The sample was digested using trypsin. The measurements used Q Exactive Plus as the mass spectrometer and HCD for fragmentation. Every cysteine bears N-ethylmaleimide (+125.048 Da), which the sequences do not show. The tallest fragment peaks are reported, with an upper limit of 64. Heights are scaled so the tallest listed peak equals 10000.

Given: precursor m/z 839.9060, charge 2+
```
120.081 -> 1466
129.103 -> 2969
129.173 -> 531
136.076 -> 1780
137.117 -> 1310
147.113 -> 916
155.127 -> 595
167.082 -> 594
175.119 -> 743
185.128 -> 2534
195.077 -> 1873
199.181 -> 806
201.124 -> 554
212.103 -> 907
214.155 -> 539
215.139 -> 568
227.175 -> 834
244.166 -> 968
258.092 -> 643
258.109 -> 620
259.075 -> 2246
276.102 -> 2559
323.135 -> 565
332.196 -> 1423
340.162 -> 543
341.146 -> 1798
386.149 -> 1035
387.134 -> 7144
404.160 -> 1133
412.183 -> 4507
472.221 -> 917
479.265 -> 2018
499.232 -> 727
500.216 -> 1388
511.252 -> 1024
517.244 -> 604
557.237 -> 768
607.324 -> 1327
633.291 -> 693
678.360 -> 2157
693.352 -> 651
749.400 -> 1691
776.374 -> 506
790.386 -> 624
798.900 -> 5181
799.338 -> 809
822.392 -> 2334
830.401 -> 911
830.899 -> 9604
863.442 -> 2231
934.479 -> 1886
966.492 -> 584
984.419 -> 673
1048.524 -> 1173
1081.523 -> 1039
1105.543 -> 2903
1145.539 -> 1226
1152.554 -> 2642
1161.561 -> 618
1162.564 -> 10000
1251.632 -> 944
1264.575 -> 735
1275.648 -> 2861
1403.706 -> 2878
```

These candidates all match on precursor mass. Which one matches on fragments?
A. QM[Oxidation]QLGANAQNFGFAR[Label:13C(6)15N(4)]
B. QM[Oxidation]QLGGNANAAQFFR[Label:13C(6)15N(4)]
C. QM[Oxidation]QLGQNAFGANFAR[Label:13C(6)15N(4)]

QM[Oxidation]QLGGNANAAQFFR[Label:13C(6)15N(4)], candidate B. Matching b and y ions: 9 for A, 16 for B and 9 for C.

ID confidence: 99%
Annotated peaks: y11+ = 1162.564 | prec-H2O++ = 830.899 | b3-NH3+ = 387.134 | y10+ = 1105.543 | y13+ = 1403.706 | y12+ = 1275.648 | b2+ = 276.102 | y1+ = 185.128 | b2-NH3+ = 259.075 | y7+ = 863.442 | y5+ = 678.360 | y3+ = 479.265 | y8+ = 934.479 | y6+ = 749.400 | immonium F = 120.081 | y2+ = 332.196 | b4-NH3+ = 500.216 | y4+ = 607.324 | y11-NH3+ = 1145.539 | y9+ = 1048.524 | b3+ = 404.160 | b3-H2O+ = 386.149 | b2-CH4SO+ = 212.103 | b8-NH3+ = 799.338 | b5-NH3+ = 557.237 | b4-H2O+ = 499.232 | b10-NH3+ = 984.419 | b2-H2O+ = 258.092 | b4+ = 517.244 | b3-CH4SO+ = 340.162